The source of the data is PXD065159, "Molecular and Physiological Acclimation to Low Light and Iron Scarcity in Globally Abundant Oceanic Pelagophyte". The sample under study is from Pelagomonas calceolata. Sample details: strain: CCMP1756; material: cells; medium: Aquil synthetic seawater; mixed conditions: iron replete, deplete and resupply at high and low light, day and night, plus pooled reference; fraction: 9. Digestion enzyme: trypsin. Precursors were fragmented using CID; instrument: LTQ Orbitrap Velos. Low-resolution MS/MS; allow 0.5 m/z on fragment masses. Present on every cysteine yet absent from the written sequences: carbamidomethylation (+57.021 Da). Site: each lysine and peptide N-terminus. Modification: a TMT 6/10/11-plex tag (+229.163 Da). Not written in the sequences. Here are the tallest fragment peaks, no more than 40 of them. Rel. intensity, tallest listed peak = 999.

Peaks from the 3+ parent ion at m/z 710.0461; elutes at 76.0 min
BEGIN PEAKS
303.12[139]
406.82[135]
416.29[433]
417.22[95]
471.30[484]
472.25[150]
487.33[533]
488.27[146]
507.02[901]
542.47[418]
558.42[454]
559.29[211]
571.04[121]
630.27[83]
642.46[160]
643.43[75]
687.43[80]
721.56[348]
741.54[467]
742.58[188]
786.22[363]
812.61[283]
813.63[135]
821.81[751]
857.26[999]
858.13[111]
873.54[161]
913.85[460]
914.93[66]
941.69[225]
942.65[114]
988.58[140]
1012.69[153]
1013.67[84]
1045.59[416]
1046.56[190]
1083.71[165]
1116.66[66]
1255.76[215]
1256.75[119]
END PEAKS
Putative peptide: LEGLVAEAAGDWEAALQR, high
PTMs: only the fixed ones
Molecular formula: C91[13C]4H151N24[15N]O30
Monoisotopic mass: 2127.1163 Da
Precursor mass error: +0.1 ppm
Matched intensity: 92%
Cleavages seen: 13 of 17
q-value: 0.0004
Organism: Pelagomonas calceolata
Measured neutral mass: 2127.116 Da
Order not shown by the fragments: L1-L4, Q17-R18
Peak identities:
857.26,b15++
507.02,b8++
821.81,b14++
487.33,y4
741.54,b5
913.85,b16++
558.42,y5
416.29,y3
542.47,b9++
1045.59,y9
786.22,b13++
721.56,b12++
812.61,b6
941.69,b7
1255.76,b11
559.29,y5 isotope
1046.56,y9 isotope
742.58,b5 isotope
1083.71,b9
873.54,y7
642.46,b4
1012.69,b8
488.27,y4 isotope
988.58,y8
303.12,y2
813.63,b6 isotope
406.82,b6++
571.04,b10++
1256.75,b11 isotope
942.65,b7 isotope
417.22,y3 isotope
1013.67,b8 isotope
687.43,y6
643.43,b4 isotope
1116.66,y10